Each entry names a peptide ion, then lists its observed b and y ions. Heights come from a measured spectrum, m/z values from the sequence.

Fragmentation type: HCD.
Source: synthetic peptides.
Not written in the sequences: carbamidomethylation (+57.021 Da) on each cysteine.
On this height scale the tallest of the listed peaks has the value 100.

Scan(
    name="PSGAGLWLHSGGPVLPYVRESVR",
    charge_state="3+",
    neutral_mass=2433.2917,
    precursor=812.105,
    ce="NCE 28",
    MZ=[175.119, 185.092, 313.151, 361.219, 370.172, 483.256, 503.277, 559.819, 669.336, 686.391, 714.902, 758.418, 782.420, 826.947, 883.489, 919.478, 976.529, 1006.510, 1033.071, 1061.581, 1125.611, 1169.127],
    RelativeIntensity=[12, 7, 13, 6, 8, 22, 7, 5, 19, 6, 23, 55, 17, 100, 69, 16, 80, 10, 9, 27, 18, 26],
    assignment=["y1", "b2", "b4", "y3", "b5", "b6", "y8++", "y9++", "b7", "y12++", "y13++", "y14++", "b8", "y15++", "y16++", "b9", "y17++", "b10", "y18++", "y19++", "y21++", "y22++"]
)

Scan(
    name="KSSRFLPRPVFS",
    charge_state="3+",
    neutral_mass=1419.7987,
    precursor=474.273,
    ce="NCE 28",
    MZ=[106.050, 230.137, 253.118, 351.700, 360.214, 449.239, 486.791, 535.317, 559.827, 584.851, 603.343, 605.341, 646.859, 658.385, 702.393, 719.420, 815.477, 962.546],
    RelativeIntensity=[12, 1, 7, 5, 5, 1, 1, 1, 1, 20, 11, 1, 100, 22, 13, 1, 1, 1],
    assignment=["y1", "b4++", "y2", "y6++", "b6++", "y4", "b8++", "b9++", "y9++", "b10++", "y10++", "y5", "y11++", "b11++", "y6", "b6", "y7", "y8"]
)

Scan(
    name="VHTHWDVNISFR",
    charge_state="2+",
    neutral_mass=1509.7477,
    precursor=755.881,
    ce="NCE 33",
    MZ=[175.119, 237.135, 322.187, 338.182, 409.219, 475.241, 522.303, 587.294, 636.346, 637.817, 661.320, 706.347, 735.415, 776.347, 850.442, 989.459, 1036.521, 1102.543, 1173.580, 1274.628],
    RelativeIntensity=[23, 96, 4, 37, 9, 10, 7, 34, 12, 24, 5, 25, 41, 6, 48, 4, 100, 4, 69, 60],
    assignment=["y1", "b2", "y2", "b3", "y3", "b4", "y4", "y9++", "y5", "y10++", "b5", "y11++", "y6", "b6", "y7", "b8", "y8", "b9", "y9", "y10"]
)

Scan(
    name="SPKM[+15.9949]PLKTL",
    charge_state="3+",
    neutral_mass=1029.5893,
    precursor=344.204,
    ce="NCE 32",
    MZ=[132.102, 157.097, 185.092, 230.615, 233.150, 279.141, 286.194, 313.187, 361.245, 423.760, 460.222, 472.286, 474.329, 557.275, 571.381, 670.359, 718.417],
    RelativeIntensity=[49, 58, 30, 22, 54, 3, 15, 100, 88, 9, 41, 9, 14, 7, 44, 5, 6],
    assignment=["y1", "b3++", "b2", "b4++", "y2", "b5++", "y5++", "b3", "y3", "y7++", "b4", "y8++", "y4", "b5", "y5", "b6", "y6"]
)

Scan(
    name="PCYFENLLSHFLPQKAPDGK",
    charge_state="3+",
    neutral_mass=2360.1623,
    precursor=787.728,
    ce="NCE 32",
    MZ=[147.113, 204.134, 258.091, 416.214, 420.732, 421.154, 487.251, 568.222, 615.346, 619.338, 631.287, 697.265, 704.821, 811.308, 832.960, 840.457, 897.481, 924.392, 953.541, 971.015, 1052.547, 1100.610, 1132.562, 1237.669, 1324.701, 1521.719],
    RelativeIntensity=[15, 32, 81, 100, 10, 30, 33, 14, 16, 9, 15, 8, 16, 15, 9, 95, 12, 12, 27, 22, 44, 20, 21, 12, 14, 11],
    assignment=["y1", "y2", "b2", "y4", "y8++", "b3", "y5", "b4", "y6", "y11++", "b10++", "b5", "b11++", "b6", "y15++", "y8", "y16++", "b7", "y9", "y17++", "y18++", "y10", "y19++", "y11", "y12", "b12"]
)